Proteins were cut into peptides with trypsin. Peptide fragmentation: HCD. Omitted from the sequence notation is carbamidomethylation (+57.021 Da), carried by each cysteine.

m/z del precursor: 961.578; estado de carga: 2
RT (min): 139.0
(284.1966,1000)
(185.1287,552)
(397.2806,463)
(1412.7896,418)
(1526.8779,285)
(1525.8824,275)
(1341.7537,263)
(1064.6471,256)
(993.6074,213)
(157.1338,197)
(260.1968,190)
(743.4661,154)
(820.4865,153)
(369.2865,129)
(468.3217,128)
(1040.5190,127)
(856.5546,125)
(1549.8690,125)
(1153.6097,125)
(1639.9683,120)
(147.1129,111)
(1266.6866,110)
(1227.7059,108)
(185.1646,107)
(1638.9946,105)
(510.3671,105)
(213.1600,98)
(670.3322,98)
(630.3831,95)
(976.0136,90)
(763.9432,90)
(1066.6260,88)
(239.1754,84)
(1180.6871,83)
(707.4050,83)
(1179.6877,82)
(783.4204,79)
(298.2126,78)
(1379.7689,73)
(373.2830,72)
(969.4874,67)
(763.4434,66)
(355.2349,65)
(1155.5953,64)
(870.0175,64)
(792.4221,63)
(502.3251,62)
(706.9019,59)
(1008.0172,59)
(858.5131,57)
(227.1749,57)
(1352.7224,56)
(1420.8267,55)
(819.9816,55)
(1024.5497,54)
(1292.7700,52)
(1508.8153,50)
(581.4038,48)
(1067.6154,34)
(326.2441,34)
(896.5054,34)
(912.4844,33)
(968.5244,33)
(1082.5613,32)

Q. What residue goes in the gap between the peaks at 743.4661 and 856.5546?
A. They sit 113.0885 apart, and that matches leucine or isoleucine (L/I) (residue mass 113.0841).

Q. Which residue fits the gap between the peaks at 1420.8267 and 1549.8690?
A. The gap amounts to 129.0423; the matching residue is glutamate (E) at residue mass 129.0426.

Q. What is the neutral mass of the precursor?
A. The expression (m/z − 1.00728) × 2 evaluates to 1921.141 Da.

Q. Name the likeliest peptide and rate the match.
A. AIVILANYAHLLQEILK (confidence 0.99)

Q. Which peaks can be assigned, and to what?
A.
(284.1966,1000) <b3>
(185.1287,552) <b2>
(397.2806,463) <b4>
(1412.7896,418) <y12>
(1526.8779,285) <y13 13C>
(1525.8824,275) <y13>
(1341.7537,263) <y11>
(1064.6471,256) <y9>
(993.6074,213) <y8>
(157.1338,197) <a2>
(260.1968,190) <y2>
(743.4661,154) <y6>
(820.4865,153) <?>
(369.2865,129) <a4>
(468.3217,128) <?>
(1040.5190,127) <?>
(856.5546,125) <y7>
(1549.8690,125) <b14>
(1153.6097,125) <?>
(1639.9683,120) <?>
(147.1129,111) <y1>
(1266.6866,110) <?>
(1227.7059,108) <y10>
(185.1646,107) <int. IV-CO>
(1638.9946,105) <?>
(510.3671,105) <b5>
(213.1600,98) <int. IV>
(670.3322,98) <?>
(630.3831,95) <y5>
(976.0136,90) <?>
(763.9432,90) <y13(2+) 13C>
(1066.6260,88) <?>
(239.1754,84) <?>
(1180.6871,83) <b11 13C>
(707.4050,83) <y12(2+) 13C>
(1179.6877,82) <b11>
(783.4204,79) <?>
(298.2126,78) <int. ILA>
(1379.7689,73) <?>
(373.2830,72) <y3>
(969.4874,67) <?>
(763.4434,66) <y13(2+)>
(355.2349,65) <int. LLQ>
(1155.5953,64) <?>
(870.0175,64) <?>
(792.4221,63) <?>
(502.3251,62) <y4>
(706.9019,59) <y12(2+)>
(1008.0172,59) <?>
(858.5131,57) <b8>
(227.1749,57) <int. IL>
(1352.7224,56) <?>
(1420.8267,55) <b13>
(819.9816,55) <y14(2+)>
(1024.5497,54) <?>
(1292.7700,52) <b12>
(1508.8153,50) <?>
(581.4038,48) <b6>
(1067.6154,34) <?>
(326.2441,34) <int. IVI>
(896.5054,34) <?>
(912.4844,33) <?>
(968.5244,33) <?>
(1082.5613,32) <?>

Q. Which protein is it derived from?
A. Long-chain-fatty-acid--CoA ligase (fadD, Q6MM42, Bdellovibrio bacteriovorus), residues 124 to 140.